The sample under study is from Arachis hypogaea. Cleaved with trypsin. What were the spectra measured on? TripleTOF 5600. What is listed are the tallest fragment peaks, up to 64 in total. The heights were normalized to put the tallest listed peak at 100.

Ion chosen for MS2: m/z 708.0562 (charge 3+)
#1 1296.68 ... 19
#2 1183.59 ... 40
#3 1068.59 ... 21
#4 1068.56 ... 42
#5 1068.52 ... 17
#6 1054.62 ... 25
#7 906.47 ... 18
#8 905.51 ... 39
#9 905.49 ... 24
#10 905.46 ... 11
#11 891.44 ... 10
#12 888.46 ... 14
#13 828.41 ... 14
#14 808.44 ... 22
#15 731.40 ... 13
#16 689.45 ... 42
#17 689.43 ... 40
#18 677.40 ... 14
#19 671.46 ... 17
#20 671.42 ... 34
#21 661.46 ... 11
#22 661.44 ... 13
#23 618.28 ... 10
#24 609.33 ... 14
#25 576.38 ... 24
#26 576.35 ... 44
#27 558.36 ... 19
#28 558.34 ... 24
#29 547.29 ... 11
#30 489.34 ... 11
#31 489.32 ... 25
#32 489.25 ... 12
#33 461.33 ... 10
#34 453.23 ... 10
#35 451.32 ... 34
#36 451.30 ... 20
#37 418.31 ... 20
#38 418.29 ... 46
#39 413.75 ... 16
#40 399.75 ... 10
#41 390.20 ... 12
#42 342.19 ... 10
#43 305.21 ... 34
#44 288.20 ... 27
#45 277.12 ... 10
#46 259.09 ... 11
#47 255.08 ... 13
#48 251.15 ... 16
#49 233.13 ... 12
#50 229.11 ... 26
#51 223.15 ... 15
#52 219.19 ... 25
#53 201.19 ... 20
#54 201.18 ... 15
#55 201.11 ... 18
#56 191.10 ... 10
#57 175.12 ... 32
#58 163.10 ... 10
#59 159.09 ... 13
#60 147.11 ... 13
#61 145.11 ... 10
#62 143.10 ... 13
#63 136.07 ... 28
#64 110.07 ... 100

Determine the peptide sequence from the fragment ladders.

The precursor has m/z 708.0562 and charge 3+, which gives a neutral mass of 2121.147 Da.

Starting from water plus a proton (19.018), the y series reads from the C-terminus:
y1 175.12: +156.10 = R
y2 288.20: +113.08 = L/I
y 677.40: +389.20 = an open gap
y 808.44: +131.04 = M
y 905.49: +97.05 = P
y 1068.56: +163.07 = Y
y 1183.59: +115.03 = D
y 1296.68: +113.09 = L/I
Remaining mass between the last y ion and MH+: 825.47 = an open gap

Here is the b series, read from the N-terminus and starting from a proton (1.007):
b1 418.29: +417.28 = L/I with the terminal +304.21
b2 489.34: +71.05 = A
b4 689.45: +200.11 = a gap that could be L/I + S, or T + V
b 1054.62: +365.17 = an open gap

Across the two ladders, b 689.45 to the complement of y 1296.68: 137.03 = H

What the steps support is (itraq8)-LA[200.11 Da]HLDYPM[389.20 Da]LR; they leave the rest open. I and L are not distinguished.

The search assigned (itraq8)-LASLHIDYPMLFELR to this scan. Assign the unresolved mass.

SL accounts for the 200.11 gap (calc. 200.116).
LFE accounts for the 389.20 gap (calc. 389.195).
Calculated mass 2121.160 Da; observed 2121.147 Da.

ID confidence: high, 99%
Matched peaks:
ion	m/z
imm(H)	110.07
imm(Y)	136.07
y(1)	175.12
y(2)	288.20
int(LFE)	390.20
b(5)²⁺	413.75
b(1)	418.29
a(2)	461.33
int(PMLF)	489.25
b(2)	489.34
y(4)-NH3	547.29
b(3)-H2O	558.36
a(4)	661.46
y(5)	677.40
b(4)	689.45
y(6)	808.44
y(7)-NH3	888.46
y(7)	905.49
b(7)	1054.62
y(8)	1068.56
y(9)	1183.59
y(10)	1296.68